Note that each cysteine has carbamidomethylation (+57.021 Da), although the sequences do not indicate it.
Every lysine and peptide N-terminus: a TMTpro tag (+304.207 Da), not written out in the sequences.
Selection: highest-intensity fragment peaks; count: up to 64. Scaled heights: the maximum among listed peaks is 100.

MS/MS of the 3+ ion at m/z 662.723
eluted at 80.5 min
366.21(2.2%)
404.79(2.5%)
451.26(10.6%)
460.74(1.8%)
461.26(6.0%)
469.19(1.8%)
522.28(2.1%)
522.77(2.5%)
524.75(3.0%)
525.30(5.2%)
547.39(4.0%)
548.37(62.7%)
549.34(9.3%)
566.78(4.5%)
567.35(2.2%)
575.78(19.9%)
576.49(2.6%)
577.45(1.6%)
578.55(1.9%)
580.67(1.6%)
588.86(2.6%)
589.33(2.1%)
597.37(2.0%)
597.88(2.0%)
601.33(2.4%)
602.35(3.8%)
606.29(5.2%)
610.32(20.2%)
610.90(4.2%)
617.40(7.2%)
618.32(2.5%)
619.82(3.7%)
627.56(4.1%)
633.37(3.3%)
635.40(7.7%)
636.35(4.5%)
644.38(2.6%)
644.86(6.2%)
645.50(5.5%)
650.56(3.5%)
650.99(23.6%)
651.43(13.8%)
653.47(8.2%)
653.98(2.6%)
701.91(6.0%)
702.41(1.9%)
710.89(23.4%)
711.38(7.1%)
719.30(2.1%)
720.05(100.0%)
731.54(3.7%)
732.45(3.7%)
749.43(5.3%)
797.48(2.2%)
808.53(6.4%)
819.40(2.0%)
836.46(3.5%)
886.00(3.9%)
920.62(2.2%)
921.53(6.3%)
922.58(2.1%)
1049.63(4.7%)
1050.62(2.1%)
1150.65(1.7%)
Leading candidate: VVSAFLQTSNSPK
How sure: 0.99
PTMs: only the fixed ones
Share of listed intensity explained: 61%
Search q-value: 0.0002
Source protein: DNA-directed RNA polymerase subunit beta' (rpoC, A0ABY3WDV2)
Observed mass: 1985.147 Da
Residues the ladder does not order: V1-F5
Assigned peaks: 451.26 (y1), 548.37 (y2), 549.34 (y2 13C), 575.78 (b8^2+), 610.32 (b9-H2O^2+), 617.40 (y3-H2O), 618.32 (y3-H2O 13C), 635.40 (y3), 710.89 (b11-H2O^2+), 720.05 (b11^2+), 749.43 (y4), 808.53 (b5), 836.46 (y5), 921.53 (b6), 922.58 (b6 13C), 1049.63 (b7), 1050.62 (b7 13C), 1150.65 (b8)

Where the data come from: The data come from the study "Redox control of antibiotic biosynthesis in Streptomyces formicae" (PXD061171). The analysed material came from Streptomyces formicae. The protease here was trypsin. The instrument in this experiment was Orbitrap Eclipse; ions were fragmented by CID. MS2 resolution: low (0.5 m/z tolerance).